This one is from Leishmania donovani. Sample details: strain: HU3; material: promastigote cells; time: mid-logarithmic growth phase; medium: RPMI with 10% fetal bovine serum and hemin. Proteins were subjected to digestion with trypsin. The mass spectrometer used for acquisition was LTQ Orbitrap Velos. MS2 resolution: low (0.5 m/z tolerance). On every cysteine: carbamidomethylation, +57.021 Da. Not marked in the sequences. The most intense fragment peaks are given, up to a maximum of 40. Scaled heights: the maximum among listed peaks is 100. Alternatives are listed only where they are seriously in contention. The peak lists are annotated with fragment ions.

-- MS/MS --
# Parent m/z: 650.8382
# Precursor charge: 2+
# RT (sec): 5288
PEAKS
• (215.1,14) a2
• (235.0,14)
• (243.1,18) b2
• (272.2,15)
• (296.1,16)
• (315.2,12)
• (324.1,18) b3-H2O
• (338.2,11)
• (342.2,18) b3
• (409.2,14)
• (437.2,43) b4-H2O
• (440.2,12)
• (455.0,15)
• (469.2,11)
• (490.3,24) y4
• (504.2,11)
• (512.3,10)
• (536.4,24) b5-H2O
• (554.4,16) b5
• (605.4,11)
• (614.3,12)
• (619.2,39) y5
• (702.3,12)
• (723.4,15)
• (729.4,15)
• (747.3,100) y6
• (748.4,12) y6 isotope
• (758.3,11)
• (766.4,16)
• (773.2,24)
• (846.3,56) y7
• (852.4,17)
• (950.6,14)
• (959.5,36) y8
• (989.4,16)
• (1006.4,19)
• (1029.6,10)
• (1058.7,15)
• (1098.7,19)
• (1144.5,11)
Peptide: ELVIVQEDEAR
ID confidence: 90%
Mods: none; Formula: C55H93N15O21; Calculated mass: 1299.6670 Da; Explained intensity: 53%; Observed mass: 1299.662 Da; Residues the ladder does not order: E1-L2, D8-R11